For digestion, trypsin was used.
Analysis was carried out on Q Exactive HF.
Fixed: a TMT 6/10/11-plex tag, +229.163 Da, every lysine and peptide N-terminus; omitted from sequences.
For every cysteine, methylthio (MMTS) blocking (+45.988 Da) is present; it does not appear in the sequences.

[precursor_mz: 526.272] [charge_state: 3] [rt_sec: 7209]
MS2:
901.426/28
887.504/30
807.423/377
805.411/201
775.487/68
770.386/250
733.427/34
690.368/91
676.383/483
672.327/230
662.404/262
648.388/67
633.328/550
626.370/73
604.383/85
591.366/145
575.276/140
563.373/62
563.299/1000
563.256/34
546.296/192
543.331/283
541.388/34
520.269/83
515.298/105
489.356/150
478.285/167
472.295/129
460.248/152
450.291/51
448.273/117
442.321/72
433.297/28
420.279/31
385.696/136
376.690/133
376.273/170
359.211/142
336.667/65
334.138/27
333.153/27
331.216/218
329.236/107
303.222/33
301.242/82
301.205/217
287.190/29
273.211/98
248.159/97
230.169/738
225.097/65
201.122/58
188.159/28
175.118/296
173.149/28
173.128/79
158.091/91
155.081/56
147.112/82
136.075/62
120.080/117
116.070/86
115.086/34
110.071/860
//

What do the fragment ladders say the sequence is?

The precursor ion at m/z 526.272 carries charge 3+, so its neutral mass is 1575.794 Da.

For the y series, read from the C-terminus and start from water plus a proton (19.018):
y1 175.118: +156.100 = R
y? 546.296: +371.178 = a gap (residues unknown)
y? 633.328: +87.032 = S
y? 770.386: +137.058 = H
y? 901.426: +131.040 = M
The last y ion falls 675.38 short of MH+, which corresponds to a gap (residues unknown)

The b series is read from the N-terminus and starts from a proton (1.007):
b1 301.205: +300.198 = A with the terminal +229.16
b2 448.273: +147.068 = F
b3 563.299: +115.026 = D
b4 676.383: +113.084 = L/I
b5 807.423: +131.040 = M

These singly charged ions give only part of the sequence: AFDLMHS{371.178}R. Mass does not tell L from I, so L stands for either.

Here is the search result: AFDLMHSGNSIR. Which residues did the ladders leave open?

The gap of 371.178 is GNSI, calculated 371.180.
Whole peptide: calculated 1575.803 Da, measured 1575.794.

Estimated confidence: 0.99
Identified fragments:
y(1) +R: 175.118
y(5): 546.296
y(6) +S: 633.328
y(7) +H: 770.386
y(7)++: 385.696
y(8) +M: 901.426
b(1) +A: 301.205
b(2) +F: 448.273
b(3) +D: 563.299
b(4) +L: 676.383
b(5) +M: 807.423
y(1)-NH3: 158.091
y(7)-H2O++: 376.690
a(1): 273.211
a(2): 420.279
a(4): 648.388
parent-H2O+++: 520.269
SI-CO internal: 173.128
SI internal: 201.122
HS internal: 225.097
immonium H: 110.071
immonium F: 120.080
intact tag: 230.169